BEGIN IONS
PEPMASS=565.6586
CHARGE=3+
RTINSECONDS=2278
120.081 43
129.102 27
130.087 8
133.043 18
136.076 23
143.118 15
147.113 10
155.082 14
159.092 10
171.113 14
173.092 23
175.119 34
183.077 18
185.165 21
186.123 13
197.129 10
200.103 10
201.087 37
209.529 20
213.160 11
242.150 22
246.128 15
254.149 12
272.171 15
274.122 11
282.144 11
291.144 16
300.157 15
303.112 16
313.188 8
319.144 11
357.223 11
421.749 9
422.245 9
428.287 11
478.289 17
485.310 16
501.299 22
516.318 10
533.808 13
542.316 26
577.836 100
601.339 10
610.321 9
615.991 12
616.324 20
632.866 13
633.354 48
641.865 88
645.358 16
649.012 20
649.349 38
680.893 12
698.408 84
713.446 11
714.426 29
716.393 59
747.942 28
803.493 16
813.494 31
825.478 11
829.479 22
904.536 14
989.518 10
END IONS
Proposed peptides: {"EAVLQAQLESVVRPR": "very high, 99%"}
Modified residues: none | Elemental formula: C73H127N23O23 | Error: +3.8 ppm | Share of listed intensity explained: 51% | Backbone bonds with an ion: 10 of 14 | Species: Toxoplasma gondii | Order taken from the database: E1-A2, S10-R13
Peak assignments:
175.119: y1
272.171: y2
713.446: y6
357.223: y6++
421.749: y7++
478.289: y8++
542.316: y9++
577.836: y10++
641.865: y11++
698.408: y12++
747.942: y13++
201.087: b2
300.157: b3
533.808: y9-NH3++
632.866: y11-H2O++
633.354: y11-NH3++
183.077: b2-H2O
282.144: b3-H2O
173.092: a2
143.118: int(AV-CO)
171.113: int(AV)
185.165: int(VL-CO)
200.103: int(QA)
213.160: int(VL)
242.150: int(LQ)
313.188: int(LQA)
Apparently also in the isolation window: AAC[+57.0215]IAEILDR, charge 2, m/z 566.30; its peaks: b3 303.112, y4 516.318, y5 645.358, y6 716.393, y7 829.479

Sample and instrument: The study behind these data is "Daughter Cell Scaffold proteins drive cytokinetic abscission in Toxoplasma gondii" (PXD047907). Origin (species): Toxoplasma gondii GT1. Tachyzoite lysates immunoprecipitated with anti-HA (Protein A beads); inputs urea/trypsin digested, IPs digested with iST kit (Trypsin/LysC); nanoLC C18 90 min gradient on Q Exactive HF, DDA top20 HCD. The enzyme used for digestion was trypsin.